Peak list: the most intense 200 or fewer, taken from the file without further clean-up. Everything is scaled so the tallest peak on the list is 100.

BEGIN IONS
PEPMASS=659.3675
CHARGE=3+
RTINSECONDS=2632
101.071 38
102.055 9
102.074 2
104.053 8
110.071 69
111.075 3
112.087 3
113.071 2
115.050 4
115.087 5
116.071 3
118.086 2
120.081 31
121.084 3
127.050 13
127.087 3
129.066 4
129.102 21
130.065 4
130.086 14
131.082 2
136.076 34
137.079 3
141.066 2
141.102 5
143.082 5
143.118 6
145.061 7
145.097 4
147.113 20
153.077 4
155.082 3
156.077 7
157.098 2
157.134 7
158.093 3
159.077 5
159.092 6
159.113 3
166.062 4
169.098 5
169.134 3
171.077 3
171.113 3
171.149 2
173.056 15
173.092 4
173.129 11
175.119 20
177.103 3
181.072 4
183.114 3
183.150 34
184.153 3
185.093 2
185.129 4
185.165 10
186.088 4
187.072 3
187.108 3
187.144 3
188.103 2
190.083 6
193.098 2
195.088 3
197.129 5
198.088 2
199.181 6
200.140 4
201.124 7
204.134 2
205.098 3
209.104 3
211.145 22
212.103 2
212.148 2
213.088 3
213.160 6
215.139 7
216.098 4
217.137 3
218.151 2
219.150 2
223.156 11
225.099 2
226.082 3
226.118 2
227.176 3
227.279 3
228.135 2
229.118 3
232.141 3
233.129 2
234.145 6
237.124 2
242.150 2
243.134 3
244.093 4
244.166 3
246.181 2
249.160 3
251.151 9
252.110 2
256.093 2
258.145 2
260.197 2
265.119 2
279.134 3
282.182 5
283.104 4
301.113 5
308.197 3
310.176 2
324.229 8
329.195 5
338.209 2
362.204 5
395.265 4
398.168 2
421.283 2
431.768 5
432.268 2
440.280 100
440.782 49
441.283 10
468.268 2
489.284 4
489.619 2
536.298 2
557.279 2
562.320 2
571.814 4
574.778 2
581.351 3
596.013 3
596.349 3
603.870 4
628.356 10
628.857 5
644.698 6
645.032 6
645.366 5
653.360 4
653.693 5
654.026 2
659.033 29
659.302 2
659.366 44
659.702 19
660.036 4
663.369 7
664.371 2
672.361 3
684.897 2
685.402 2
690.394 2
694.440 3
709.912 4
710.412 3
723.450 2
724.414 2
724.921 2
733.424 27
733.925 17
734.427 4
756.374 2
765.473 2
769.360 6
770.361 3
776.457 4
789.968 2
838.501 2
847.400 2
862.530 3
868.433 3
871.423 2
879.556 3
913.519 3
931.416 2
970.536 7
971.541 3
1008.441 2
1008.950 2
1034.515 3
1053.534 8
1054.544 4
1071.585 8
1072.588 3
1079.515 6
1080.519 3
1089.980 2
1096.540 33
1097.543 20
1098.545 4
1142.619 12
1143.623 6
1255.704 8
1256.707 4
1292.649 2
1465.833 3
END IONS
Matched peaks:
| m/z | ion |
|---|---|
| 101.071 | imm(Q) |
| 102.074 | imm(Q) 13C |
| 110.071 | imm(H) |
| 111.075 | imm(H) 13C |
| 129.102 | y(1)-H2O |
| 130.086 | y(1)-NH3 |
| 145.061 | a(2) |
| 147.113 | y(1) |
| 173.056 | b(2) |
| 173.092 | y(4)-NH3++ |
| 198.088 | internal-GAS-H2O |
| 216.098 | internal-GAS |
| 228.135 | internal-VGA |
| 234.145 | y(2) |
| 258.145 | internal-TVG |
| 283.104 | b(3)-H2O |
| 301.113 | b(3) |
| 308.197 | internal-PLP |
| 324.229 | internal-LPI |
| 362.204 | y(4) |
| 395.265 | internal-PIIA |
| 398.168 | b(4) |
| 421.283 | internal-PLPI |
| 536.298 | y(11)++ |
| 562.320 | y(6) |
| 571.814 | y(12)++ |
| 628.356 | y(13)++ |
| 628.857 | y(13)++ 13C |
| 653.360 | precursor-H2O+++ |
| 653.693 | precursor-H2O+++ 13C |
| 654.026 | precursor-H2O+++ 13C2 |
| 659.366 | precursor+++ |
| 659.702 | precursor+++ 13C |
| 660.036 | precursor+++ 13C2 |
| 663.369 | y(7) |
| 664.371 | y(7) 13C |
| 684.897 | y(14)++ |
| 685.402 | y(14)++ 13C |
| 724.414 | y(15)-H2O++ |
| 724.921 | y(15)-H2O++ 13C |
| 733.424 | y(15)++ |
| 733.925 | y(15)++ 13C |
| 734.427 | y(15)++ 13C2 |
| 776.457 | y(8) |
| 789.968 | y(16)++ |
| 913.519 | y(9) |
| 970.536 | y(10) |
| 971.541 | y(10) 13C |
| 1071.585 | y(11) |
| 1072.588 | y(11) 13C |
| 1142.619 | y(12) |
| 1143.623 | y(12) 13C |
| 1255.704 | y(13) |
| 1256.707 | y(13) 13C |
| 1465.833 | y(15) |
Best match: GDQPLPIIATGHLTTVGASK
Chance of being right: 0.99
Modified residues: none
Calculated mass: 1975.0738 Da
Mass error: +3.5 ppm
Backbone bonds with an ion: 16 of 19
Observed mass: 1975.081 Da

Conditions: Proteolysis: trypsin. Fragmented by HCD.